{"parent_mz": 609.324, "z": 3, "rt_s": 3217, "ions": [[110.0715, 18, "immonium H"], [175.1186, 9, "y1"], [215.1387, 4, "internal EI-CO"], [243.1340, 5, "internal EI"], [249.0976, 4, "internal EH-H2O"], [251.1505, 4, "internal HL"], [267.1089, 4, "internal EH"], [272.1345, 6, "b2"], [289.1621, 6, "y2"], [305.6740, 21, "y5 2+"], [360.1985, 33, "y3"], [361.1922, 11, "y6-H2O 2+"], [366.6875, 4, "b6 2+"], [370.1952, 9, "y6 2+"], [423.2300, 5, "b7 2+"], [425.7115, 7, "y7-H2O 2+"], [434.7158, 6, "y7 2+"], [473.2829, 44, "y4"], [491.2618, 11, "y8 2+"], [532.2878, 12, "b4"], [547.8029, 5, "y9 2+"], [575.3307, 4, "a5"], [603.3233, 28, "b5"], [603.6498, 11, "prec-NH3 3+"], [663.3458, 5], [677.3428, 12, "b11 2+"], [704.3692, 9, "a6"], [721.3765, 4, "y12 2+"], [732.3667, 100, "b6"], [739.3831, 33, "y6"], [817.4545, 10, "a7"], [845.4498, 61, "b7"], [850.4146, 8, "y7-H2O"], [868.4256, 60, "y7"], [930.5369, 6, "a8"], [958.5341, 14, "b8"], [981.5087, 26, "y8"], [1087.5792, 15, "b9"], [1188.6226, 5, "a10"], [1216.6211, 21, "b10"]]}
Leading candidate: RN(deam)LFAEIIEEHLANR - 0.99
Mods: deamidation on N2
Elemental formula: C80H128N24O25
Share of listed intensity explained: 99%
Measured neutral mass: 1824.950 Da
Order taken from the database: R1-N2

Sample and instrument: The sample derives from Homo sapiens. The protease here was trypsin. MS2 fragmentation method: HCD.